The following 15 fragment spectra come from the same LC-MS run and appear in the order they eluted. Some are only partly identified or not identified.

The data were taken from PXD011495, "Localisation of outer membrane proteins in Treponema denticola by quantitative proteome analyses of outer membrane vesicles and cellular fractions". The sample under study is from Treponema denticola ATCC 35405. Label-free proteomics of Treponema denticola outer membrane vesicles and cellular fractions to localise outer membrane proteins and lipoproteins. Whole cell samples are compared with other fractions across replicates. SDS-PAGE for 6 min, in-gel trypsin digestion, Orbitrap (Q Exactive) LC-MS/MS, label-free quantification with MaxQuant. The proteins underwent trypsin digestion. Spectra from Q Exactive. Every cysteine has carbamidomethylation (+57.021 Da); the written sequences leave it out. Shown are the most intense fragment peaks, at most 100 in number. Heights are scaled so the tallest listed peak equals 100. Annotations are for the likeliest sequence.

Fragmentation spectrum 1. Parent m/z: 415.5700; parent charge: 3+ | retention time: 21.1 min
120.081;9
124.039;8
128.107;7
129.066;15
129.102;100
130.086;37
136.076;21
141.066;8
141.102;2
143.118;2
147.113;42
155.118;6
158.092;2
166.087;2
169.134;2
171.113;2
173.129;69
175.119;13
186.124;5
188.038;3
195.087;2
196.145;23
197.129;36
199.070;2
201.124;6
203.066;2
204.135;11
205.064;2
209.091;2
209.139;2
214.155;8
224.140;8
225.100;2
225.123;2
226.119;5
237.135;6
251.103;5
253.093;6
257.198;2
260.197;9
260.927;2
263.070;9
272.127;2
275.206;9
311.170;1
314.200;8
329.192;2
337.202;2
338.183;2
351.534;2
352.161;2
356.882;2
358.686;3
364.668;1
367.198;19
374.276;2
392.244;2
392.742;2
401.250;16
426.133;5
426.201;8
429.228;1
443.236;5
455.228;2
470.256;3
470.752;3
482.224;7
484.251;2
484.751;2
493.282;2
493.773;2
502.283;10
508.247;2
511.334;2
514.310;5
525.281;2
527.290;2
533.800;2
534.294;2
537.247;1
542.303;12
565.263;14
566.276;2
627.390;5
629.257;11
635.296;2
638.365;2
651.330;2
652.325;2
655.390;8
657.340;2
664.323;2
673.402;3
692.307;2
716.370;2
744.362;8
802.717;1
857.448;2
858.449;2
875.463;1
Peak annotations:
y1-H2O+: 129.10
y1-NH3+: 130.09
y1+: 147.11
a2+: 214.16
b2-H2O+: 224.14
b2-NH3+: 225.12
y2+: 260.20
b3-H2O+: 311.17
y5++: 337.20
y6-H2O++: 392.24
y6-NH3++: 392.74
y6++: 401.25
b4-H2O+: 426.20
b8-H2O++: 484.25
b8-NH3++: 484.75
y8-H2O++: 493.28
y8-NH3++: 493.77
y8++: 502.28
int KRQE: 542.30
y5-H2O+: 655.39
y5+: 673.40
Interpretation: QISDKRQELK
Confidence: 0.85
Modifications: none | Precursor mass error: -0.2 ppm | Share of listed intensity explained: 38% | From protein: Translation initiation factor IF-2 (infB, Q73NP6) | Neutral mass: 1243.688 Da

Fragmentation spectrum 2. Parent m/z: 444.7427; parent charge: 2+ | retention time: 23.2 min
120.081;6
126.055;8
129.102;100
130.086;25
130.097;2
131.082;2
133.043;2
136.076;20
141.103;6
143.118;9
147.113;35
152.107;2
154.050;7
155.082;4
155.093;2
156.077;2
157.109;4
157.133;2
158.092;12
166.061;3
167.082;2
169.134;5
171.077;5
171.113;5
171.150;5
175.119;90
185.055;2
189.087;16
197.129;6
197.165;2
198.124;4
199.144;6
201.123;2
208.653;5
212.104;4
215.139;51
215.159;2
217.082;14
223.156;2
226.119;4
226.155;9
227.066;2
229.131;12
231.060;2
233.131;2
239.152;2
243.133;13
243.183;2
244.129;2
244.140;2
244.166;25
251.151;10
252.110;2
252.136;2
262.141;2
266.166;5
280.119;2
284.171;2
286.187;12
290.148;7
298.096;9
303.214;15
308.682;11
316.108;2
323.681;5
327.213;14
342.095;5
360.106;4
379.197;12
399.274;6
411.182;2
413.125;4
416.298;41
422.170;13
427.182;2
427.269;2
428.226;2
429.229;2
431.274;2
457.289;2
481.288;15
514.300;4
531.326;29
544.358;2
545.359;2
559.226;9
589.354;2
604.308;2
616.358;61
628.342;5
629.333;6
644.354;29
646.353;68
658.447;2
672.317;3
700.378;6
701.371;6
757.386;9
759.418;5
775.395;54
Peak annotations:
y1-H2O+: 157.11
y1-NH3+: 158.09
y1+: 175.12
a2+: 215.14
int DD: 231.06
b2+: 243.13
y4++: 266.17
y2-NH3+: 286.19
y2+: 303.21
y5++: 323.68
int EDD-H2O: 342.10
int EDD: 360.11
y6-H2O++: 379.20
y3-NH3+: 399.27
y3+: 416.30
y4-NH3+: 514.30
y4+: 531.33
y5-H2O+: 628.34
y5+: 646.35
y6-H2O+: 757.39
y6+: 775.40
Interpretation: LEDDIKR
Confidence: 0.98
Modifications: none | Precursor mass error: -0.4 ppm | Share of listed intensity explained: 42% | From protein: Chromosome partition protein Smc (smc, Q73ML2) | Neutral mass: 887.471 Da

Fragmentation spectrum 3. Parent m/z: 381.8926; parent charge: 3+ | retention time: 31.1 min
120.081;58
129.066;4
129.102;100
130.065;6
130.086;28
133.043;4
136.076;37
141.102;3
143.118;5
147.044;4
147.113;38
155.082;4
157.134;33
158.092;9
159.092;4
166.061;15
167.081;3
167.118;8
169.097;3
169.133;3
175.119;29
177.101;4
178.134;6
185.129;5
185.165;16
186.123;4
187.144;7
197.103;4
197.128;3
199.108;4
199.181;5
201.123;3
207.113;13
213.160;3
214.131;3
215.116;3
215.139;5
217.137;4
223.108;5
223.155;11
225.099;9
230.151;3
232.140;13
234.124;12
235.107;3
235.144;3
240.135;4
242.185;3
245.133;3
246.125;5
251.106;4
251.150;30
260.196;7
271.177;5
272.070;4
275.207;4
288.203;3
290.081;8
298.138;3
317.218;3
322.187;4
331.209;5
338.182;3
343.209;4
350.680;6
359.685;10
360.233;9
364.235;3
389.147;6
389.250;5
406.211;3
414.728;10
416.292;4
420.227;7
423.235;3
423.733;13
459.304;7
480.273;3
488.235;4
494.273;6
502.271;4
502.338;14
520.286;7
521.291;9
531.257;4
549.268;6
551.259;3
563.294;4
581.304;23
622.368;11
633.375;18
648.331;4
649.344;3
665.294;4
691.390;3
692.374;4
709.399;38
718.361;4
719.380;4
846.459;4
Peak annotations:
y1-H2O+: 129.10
y1-NH3+: 130.09
imm Y: 136.08
y1+: 147.11
a2+: 157.13
b2-H2O+: 167.12
b2+: 185.13
int LHS: 338.18
y3-NH3+: 343.21
y3+: 360.23
int LLH: 364.24
y7-H2O++: 414.73
y7++: 423.73
y4+: 459.30
y8++: 480.27
y5+: 622.37
y6-H2O+: 691.39
y6-NH3+: 692.37
y6+: 709.40
y7+: 846.46
Interpretation: ALLHSYVGRK
Confidence: 0.98
Modifications: none | Precursor mass error: -0.0 ppm | Share of listed intensity explained: 39% | From protein: Large ribosomal subunit protein bL20 (rplT, Q73KR3) | Neutral mass: 1142.656 Da

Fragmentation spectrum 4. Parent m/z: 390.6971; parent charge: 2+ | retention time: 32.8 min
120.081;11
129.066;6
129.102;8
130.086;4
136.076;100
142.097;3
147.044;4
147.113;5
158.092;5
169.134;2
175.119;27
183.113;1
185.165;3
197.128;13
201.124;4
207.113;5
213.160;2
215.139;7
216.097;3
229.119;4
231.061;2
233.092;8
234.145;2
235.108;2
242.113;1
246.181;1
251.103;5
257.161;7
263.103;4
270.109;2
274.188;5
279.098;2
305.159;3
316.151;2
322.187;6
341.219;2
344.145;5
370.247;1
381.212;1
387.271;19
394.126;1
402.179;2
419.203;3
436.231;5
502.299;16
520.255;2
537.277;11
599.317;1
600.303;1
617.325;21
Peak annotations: no assignments
Interpretation: no confident match
Neutral mass: 779.380 Da

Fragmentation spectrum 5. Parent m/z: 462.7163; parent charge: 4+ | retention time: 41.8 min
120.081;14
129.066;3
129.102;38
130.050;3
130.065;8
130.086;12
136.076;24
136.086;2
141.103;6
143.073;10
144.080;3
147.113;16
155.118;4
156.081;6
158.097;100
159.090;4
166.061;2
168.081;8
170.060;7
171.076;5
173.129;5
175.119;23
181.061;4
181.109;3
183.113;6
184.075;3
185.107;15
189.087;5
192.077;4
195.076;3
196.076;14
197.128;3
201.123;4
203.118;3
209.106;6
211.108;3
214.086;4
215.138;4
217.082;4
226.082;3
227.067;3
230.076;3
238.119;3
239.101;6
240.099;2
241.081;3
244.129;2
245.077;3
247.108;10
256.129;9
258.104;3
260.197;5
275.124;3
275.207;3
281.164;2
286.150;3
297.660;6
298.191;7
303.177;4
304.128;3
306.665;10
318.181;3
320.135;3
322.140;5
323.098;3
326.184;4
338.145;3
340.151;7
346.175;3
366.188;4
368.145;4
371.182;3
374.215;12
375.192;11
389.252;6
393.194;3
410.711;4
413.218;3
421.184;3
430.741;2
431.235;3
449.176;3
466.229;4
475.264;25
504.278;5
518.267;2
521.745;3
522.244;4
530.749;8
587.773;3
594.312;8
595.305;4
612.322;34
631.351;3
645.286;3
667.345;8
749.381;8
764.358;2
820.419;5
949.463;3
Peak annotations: no assignments
Interpretation: unidentified
Neutral mass: 1846.836 Da

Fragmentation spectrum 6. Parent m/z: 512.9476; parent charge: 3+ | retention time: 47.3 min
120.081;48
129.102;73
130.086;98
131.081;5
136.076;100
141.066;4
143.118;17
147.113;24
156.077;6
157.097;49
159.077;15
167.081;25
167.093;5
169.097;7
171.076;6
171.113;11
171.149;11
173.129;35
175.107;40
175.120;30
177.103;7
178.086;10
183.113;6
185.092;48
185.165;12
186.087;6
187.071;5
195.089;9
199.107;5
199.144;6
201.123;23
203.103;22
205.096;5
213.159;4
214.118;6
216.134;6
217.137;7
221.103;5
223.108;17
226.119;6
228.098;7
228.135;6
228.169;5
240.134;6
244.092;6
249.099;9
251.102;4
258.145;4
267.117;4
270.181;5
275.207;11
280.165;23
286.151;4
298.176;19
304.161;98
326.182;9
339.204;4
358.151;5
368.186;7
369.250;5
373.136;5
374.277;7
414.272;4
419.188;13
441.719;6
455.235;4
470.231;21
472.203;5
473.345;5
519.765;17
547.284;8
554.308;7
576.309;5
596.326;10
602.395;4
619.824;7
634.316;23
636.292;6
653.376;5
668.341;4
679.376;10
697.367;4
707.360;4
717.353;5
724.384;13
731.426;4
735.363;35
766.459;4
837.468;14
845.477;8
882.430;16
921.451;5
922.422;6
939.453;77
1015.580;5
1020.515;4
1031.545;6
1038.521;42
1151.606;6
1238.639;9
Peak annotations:
y1-H2O+: 129.10
y1-NH3+: 130.09
imm Y: 136.08
y1+: 147.11
a2+: 223.11
b2+: 251.10
y2+: 275.21
y3+: 374.28
y4+: 473.35
y5+: 602.40
y6+: 731.43
y7+: 845.48
y9+: 1015.58
Interpretation: YSTGLGLNEEVVKK
Confidence: 0.98
Modifications: none | Precursor mass error: +0.9 ppm | Share of listed intensity explained: 24% | From protein: FeS assembly protein SufB (sufB, Q73PX8) | Neutral mass: 1535.821 Da

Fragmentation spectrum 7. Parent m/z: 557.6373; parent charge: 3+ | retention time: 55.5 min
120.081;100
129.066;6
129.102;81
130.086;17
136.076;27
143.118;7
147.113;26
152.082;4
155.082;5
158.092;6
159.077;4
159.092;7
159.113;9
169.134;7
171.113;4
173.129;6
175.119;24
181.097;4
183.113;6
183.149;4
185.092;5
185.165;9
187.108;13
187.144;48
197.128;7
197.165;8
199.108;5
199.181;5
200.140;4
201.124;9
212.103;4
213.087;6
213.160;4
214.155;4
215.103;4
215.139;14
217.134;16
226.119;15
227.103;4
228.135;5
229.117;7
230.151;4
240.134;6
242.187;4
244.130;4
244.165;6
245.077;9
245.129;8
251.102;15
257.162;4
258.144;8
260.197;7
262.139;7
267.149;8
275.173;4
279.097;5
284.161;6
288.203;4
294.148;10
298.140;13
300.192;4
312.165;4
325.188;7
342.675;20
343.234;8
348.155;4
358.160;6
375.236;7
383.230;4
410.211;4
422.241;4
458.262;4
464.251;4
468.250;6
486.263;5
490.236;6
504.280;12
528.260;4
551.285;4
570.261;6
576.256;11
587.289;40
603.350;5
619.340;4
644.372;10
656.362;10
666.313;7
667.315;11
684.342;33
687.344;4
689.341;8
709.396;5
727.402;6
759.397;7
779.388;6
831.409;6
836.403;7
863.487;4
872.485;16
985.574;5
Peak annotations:
imm F: 120.08
y1-NH3+: 158.09
y1+: 175.12
a2+: 214.16
y5++: 294.15
y6++: 342.68
int DEI: 358.16
b4-NH3+: 468.25
y4+: 490.24
y5-NH3+: 570.26
y5+: 587.29
y6-NH3+: 667.32
y6+: 684.34
b6+: 727.40
y7+: 831.41
Interpretation: QIKDEILFPPNSNR
Confidence: 0.75
Neutral mass: 1669.890 Da

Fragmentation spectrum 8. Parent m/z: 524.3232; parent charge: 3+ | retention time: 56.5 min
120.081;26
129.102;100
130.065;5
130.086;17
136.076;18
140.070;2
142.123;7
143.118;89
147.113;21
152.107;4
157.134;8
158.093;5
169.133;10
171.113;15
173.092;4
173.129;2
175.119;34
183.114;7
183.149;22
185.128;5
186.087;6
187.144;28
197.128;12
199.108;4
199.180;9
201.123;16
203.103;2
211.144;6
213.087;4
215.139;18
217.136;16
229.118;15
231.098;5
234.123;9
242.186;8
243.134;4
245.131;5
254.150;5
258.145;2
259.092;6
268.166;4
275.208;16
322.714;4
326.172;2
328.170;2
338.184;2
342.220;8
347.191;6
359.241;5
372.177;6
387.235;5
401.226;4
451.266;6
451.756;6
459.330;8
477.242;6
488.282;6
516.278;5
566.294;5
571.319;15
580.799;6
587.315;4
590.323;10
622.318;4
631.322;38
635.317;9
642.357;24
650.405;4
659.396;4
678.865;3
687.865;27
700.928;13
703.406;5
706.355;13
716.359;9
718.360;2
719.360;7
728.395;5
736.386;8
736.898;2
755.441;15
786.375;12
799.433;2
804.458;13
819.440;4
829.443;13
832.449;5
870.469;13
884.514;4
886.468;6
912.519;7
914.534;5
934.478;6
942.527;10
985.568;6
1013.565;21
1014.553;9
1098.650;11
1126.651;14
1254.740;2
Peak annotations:
y1-H2O+: 129.10
y1-NH3+: 130.09
a2+: 143.12
y1+: 147.11
b2+: 171.11
b3-H2O+: 254.15
y2+: 275.21
y4+: 459.33
y11++: 650.41
y12++: 700.93
b8+: 886.47
Interpretation: GITLTRDELIALKK
Confidence: 0.90
Modifications: none | Precursor mass error: +1.5 ppm | Share of listed intensity explained: 27% | From protein: Transcriptional coactivator p15 (PC4) C-terminal domain-containing protein (TDE_2571, Q73K20) | Neutral mass: 1569.948 Da

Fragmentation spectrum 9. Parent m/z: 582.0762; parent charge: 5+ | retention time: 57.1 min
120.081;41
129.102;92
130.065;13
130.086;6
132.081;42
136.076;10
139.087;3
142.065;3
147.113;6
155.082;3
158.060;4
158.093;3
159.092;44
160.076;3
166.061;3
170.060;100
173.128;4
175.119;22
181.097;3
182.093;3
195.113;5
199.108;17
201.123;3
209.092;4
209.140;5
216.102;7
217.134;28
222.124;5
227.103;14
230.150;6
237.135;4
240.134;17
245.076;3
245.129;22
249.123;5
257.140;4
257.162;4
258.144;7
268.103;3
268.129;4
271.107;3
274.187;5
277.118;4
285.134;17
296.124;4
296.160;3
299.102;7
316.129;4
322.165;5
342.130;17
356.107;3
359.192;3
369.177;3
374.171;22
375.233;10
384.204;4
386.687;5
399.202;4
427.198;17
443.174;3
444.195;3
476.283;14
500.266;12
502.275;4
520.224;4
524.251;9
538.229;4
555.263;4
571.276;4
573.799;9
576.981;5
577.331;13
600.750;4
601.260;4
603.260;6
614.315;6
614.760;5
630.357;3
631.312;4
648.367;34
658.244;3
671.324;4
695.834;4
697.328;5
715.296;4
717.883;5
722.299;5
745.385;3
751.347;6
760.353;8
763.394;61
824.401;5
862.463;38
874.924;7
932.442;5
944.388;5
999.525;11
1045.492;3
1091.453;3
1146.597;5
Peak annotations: no assignments
Interpretation: unassigned
Neutral mass: 2905.345 Da

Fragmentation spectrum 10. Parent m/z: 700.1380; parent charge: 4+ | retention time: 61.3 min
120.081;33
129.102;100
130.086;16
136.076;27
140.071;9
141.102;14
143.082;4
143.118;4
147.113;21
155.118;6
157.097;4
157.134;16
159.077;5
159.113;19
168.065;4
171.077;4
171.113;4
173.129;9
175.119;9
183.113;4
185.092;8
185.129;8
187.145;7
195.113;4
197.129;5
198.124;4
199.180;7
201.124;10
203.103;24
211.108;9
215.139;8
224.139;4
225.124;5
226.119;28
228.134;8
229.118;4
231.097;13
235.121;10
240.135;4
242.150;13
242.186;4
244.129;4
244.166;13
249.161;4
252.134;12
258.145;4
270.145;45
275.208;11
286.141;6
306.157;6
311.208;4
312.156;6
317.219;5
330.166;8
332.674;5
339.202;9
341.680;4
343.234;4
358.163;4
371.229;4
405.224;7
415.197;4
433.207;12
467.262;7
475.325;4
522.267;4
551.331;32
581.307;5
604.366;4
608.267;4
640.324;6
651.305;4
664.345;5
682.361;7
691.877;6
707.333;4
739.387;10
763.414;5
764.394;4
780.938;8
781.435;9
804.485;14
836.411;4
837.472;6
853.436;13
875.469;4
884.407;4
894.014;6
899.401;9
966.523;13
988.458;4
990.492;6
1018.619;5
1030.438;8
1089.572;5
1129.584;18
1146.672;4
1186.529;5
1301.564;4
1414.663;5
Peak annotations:
y1-H2O+: 129.10
y1-NH3+: 130.09
y1+: 147.11
y4+++: 159.11
a2+: 203.10
b2+: 231.10
y2+: 275.21
y4+: 475.33
y5+: 604.37
y14++: 780.94
y21+++: 781.44
y7+: 804.49
y15++: 837.47
y16++: 894.01
y9+: 1018.62
y10+: 1146.67
Interpretation: TEPQIQNTVLINGDKQTISLETVKK
Confidence: 0.99
Modifications: none | Precursor mass error: -0.1 ppm | Share of listed intensity explained: 28% | From protein: Peptidase M23 domain-containing protein (TDE_1929, Q73LD6) | Neutral mass: 2796.523 Da
Likely interfering peptide: IKESIILDGVMGSDHCPVK, 3+, precursor 700.03. Ions: b2+ 242.19, y3+ 343.23, b3+ 371.23, y5+ 640.32, y8+ 899.40, y9+ 1030.44, y11+ 1186.53, y12+ 1301.56

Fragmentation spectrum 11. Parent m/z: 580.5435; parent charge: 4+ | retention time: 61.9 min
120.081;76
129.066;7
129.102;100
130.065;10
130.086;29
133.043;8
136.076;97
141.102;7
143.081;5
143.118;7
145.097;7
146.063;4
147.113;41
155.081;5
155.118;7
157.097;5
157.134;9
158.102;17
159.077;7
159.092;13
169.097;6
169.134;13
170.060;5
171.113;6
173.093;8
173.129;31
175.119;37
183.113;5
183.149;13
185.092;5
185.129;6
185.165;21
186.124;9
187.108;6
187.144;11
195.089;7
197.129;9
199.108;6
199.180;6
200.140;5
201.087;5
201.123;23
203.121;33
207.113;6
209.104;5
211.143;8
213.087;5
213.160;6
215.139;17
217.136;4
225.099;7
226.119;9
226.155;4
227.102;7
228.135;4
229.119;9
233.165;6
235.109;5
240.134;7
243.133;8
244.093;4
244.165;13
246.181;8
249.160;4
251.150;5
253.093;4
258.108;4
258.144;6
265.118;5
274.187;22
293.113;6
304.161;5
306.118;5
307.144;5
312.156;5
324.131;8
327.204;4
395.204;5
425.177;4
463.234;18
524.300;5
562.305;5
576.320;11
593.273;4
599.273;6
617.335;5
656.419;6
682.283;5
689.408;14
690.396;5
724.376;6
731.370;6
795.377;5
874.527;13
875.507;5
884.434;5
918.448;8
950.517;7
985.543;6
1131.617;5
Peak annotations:
y1-H2O+: 129.10
y1-NH3+: 130.09
imm C(cam): 133.04
imm Y: 136.08
y1+: 147.11
a2+: 203.12
y2+: 246.18
int AEG: 258.11
int DAH: 324.13
int DAHT: 425.18
y4+: 463.23
y5+: 576.32
y6+: 689.41
y13-NH3++: 724.38
y8+: 874.53
y9-NH3+: 985.54
y10+: 1131.62
Interpretation: MVDAHTAEGLYEQGKLIGCVK
Confidence: 0.90
Modifications: only the fixed ones | Precursor mass error: +2.2 ppm | Share of listed intensity explained: 36% | From protein: Glycine reductase complex protein GrdC (grdC, Q73R51) | Neutral mass: 2318.145 Da

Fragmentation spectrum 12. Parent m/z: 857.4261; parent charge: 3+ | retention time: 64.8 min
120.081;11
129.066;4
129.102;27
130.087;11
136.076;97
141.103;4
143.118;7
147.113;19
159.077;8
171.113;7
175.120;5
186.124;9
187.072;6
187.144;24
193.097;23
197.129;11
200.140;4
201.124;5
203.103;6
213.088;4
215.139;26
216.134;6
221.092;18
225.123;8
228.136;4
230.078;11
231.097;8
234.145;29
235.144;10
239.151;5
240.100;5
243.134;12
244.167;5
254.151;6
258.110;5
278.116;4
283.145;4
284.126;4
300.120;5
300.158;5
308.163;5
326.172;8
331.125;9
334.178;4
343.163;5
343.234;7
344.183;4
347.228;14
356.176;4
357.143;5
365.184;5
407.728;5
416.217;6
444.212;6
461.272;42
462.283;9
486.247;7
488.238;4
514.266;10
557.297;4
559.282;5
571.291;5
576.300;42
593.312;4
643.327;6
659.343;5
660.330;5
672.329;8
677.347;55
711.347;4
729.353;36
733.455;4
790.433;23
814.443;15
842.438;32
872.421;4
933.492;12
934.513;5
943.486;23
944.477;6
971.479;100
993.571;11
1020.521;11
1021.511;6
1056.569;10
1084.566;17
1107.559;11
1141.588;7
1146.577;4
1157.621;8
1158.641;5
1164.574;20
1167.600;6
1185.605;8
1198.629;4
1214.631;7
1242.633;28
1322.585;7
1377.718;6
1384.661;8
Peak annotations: no assignments
Interpretation: unidentified
Neutral mass: 2569.256 Da

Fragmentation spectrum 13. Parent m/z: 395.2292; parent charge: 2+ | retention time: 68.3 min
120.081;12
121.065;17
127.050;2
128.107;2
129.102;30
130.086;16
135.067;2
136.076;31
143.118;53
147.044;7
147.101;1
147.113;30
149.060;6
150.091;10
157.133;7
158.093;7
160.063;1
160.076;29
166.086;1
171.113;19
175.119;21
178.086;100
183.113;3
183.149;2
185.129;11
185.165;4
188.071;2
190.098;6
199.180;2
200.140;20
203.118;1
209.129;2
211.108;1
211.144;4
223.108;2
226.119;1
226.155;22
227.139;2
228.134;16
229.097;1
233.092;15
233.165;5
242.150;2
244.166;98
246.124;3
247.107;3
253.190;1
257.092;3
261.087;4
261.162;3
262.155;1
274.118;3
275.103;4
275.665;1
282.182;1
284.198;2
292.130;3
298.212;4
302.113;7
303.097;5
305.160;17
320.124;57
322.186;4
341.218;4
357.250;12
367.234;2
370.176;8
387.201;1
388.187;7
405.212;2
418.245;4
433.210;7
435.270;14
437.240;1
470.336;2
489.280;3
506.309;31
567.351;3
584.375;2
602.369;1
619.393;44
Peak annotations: no assignments
Interpretation: unknown
Neutral mass: 788.444 Da

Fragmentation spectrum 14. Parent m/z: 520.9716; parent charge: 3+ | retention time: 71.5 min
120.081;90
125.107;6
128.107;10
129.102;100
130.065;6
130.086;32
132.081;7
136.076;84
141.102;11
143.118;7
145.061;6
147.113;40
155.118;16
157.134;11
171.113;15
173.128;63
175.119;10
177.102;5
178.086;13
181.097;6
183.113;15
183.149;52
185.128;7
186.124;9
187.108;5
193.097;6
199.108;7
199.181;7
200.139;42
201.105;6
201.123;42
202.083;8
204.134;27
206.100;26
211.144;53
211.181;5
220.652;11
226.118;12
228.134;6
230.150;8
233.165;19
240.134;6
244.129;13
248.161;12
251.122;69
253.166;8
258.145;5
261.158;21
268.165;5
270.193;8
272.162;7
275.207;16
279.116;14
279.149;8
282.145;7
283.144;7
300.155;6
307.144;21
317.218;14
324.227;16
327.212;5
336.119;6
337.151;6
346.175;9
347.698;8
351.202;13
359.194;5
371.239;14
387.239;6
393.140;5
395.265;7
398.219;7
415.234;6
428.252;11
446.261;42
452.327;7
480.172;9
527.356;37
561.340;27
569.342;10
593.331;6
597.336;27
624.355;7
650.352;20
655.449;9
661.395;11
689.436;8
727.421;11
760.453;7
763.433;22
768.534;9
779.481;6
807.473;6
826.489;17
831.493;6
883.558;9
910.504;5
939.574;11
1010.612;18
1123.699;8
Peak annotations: no assignments
Interpretation: no confident match
Neutral mass: 1559.893 Da

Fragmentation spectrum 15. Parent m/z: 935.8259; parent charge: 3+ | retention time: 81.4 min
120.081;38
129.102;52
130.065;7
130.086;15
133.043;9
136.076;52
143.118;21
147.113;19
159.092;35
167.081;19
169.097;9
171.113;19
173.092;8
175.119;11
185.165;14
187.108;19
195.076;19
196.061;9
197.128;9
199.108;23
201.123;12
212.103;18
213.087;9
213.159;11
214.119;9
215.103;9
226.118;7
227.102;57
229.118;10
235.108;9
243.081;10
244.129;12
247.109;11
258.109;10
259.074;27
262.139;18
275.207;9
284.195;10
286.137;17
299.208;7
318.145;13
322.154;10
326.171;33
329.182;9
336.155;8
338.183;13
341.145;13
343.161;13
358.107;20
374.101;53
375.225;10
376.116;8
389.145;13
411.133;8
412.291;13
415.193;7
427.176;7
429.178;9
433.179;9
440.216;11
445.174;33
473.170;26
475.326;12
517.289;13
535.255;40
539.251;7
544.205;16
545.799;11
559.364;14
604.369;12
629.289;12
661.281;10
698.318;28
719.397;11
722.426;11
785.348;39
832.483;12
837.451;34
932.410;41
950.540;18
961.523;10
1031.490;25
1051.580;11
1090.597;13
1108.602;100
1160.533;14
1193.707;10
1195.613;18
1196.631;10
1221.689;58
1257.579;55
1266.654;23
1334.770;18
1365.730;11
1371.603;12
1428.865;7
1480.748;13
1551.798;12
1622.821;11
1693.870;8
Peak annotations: no assignments
Interpretation: unassigned
Neutral mass: 2804.456 Da